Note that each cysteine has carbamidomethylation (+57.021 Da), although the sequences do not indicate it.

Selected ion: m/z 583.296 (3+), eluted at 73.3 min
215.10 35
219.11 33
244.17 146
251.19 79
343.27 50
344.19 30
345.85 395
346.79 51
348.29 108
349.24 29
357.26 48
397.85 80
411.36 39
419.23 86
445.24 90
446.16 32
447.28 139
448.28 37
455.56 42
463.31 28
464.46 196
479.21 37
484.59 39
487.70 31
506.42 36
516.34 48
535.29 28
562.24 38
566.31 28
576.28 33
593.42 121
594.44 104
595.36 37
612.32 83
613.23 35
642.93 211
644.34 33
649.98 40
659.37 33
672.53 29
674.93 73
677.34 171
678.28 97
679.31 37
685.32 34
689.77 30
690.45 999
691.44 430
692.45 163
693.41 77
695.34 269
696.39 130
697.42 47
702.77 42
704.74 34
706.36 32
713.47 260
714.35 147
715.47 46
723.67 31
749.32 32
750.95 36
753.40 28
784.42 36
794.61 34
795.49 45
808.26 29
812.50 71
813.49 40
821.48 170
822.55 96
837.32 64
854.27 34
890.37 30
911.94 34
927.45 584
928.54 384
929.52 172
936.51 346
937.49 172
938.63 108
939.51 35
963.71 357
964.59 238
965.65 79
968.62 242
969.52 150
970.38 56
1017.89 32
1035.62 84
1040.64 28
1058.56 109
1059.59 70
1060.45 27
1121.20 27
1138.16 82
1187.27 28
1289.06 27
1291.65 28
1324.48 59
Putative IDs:
1. LHPTYTVDMPSYVPK (prob. 0.99)
Formula: C81H122N18O23S
Share of listed intensity explained: 55%
Backbone bonds with an ion: 11 of 14
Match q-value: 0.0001
Organism: Homo sapiens
Measured neutral mass: 1746.866 Da
Order taken from the database: L1-H2, T4-Y5, P14-K15
Fragment assignments: y(2) (244.17); b(2) (251.19); y(3) (343.27); y(6)^2 (345.85); b(3) (348.29); b(6)^2 (357.26); y(7)^2 (411.36); b(8)^2 (464.46); y(4) (506.42); y(5) (593.42); b(5) (612.32); b(5) iso1 (613.23); y(6) (690.45); y(6) iso1 (691.44); b(6)-18 (695.34); b(6)-18 iso1 (696.39); b(6) (713.47); b(6) iso1 (714.35); b(7) (812.50); b(7) iso1 (813.49); y(7) (821.48); y(7) iso1 (822.55); b(8) (927.45); b(8) iso1 (928.54); y(8) (936.51); y(8) iso1 (937.49); y(9) (1035.62); b(9) (1058.56); b(9) iso1 (1059.59)

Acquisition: Taxon: Homo sapiens. Centrosome-nucleus complexes, streptavidin pull-down of biotinylated proteins, short SDS gel plug, trypsin in-gel digestion, ZipTip desalting; nano-LC C18, Orbitrap Fusion, HCD with ion trap MS/MS, label-free quantification. Sample details: strain: HEK293 Flp-In T-REx; material: centrosome-nucleus complexes; extract: streptavidin pull-down (BioID). Cleavage enzyme: trypsin. Fragmentation by CID; spectra measured on Orbitrap Fusion. The fragment scans are low resolution (about ±0.5 m/z).